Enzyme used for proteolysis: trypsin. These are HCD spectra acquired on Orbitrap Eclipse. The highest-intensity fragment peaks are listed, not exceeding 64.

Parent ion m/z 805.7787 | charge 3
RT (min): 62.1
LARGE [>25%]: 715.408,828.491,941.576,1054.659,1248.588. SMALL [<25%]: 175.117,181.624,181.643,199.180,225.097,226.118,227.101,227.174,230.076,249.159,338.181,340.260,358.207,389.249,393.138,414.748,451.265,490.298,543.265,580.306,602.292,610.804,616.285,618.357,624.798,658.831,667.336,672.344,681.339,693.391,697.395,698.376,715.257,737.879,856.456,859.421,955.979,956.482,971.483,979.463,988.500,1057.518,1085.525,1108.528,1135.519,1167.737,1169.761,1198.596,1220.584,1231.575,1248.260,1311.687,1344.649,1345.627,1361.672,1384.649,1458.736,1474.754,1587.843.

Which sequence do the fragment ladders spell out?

For the precursor at m/z 805.7787 in charge state 3+, the neutral mass is 2414.314 Da.

y series | from C-terminus | start H2O + H+ (19.018):
y1 175.117: +156.099 = R
y3 389.249: +214.132 = a gap that could be L/I + T
y4 490.298: +101.049 = T
y5 618.357: +128.059 = Q
y6 715.408: +97.051 = P
y7 828.491: +113.083 = L/I
y8 941.576: +113.085 = L/I
y9 1054.659: +113.083 = L/I
y10 1167.737: +113.078 = L/I
From the last y ion to the whole peptide (MH+): 1247.58 = residues left unassigned

b ions, from the N-terminus, starting at a proton (1.007):
b2 225.097: +224.090 = a gap that could be H + S
b3 338.181: +113.084 = L/I
b4 451.265: +113.084 = L/I
b5 580.306: +129.041 = E
b6 693.391: +113.085 = L/I
b7 856.456: +163.065 = Y
b8 971.483: +115.027 = D
b9 1085.525: +114.042 = N
b10 1248.588: +163.063 = Y
b11 1361.672: +113.084 = L/I
b12 1474.754: +113.082 = L/I
b13 1587.843: +113.089 = L/I

These singly charged ions give only part of the sequence: <224.090>LLELYDNYLLLLPQT<214.132>R. Read L as L or I.

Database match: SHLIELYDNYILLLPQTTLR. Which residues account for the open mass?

224.090: SH, 224.091 by calculation
214.132: TL, 214.132 by calculation
Whole peptide: calculated 2414.321 Da, measured 2414.314.

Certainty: secure, 99%
Explained peaks: 175.117 [y1]; 389.249 [y3]; 490.298 [y4]; 618.357 [y5]; 715.408 [y6]; 358.207 [y6^2+]; 828.491 [y7]; 414.748 [y7^2+]; 941.576 [y8]; 1054.659 [y9]; 1167.737 [y10]; 225.097 [b2]; 338.181 [b3]; 451.265 [b4]; 580.306 [b5]; 693.391 [b6]; 856.456 [b7]; 971.483 [b8]; 1085.525 [b9]; 543.265 [b9^2+]; 1248.588 [b10]; 624.798 [b10^2+]; 1361.672 [b11]; 681.339 [b11^2+]; 1474.754 [b12]; 737.879 [b12^2+]; 1587.843 [b13]; 697.395 [y6-18]; 698.376 [y6-17]; 616.285 [b10-17^2+]; 1344.649 [b11-17]; 1220.584 [a10]; 199.180 [internal-LI-28]; 226.118 [internal-PQ]; 227.174 [internal-LI]; 230.076 [internal-DN]; 340.260 [internal-ILL]; 393.138 [internal-YDN]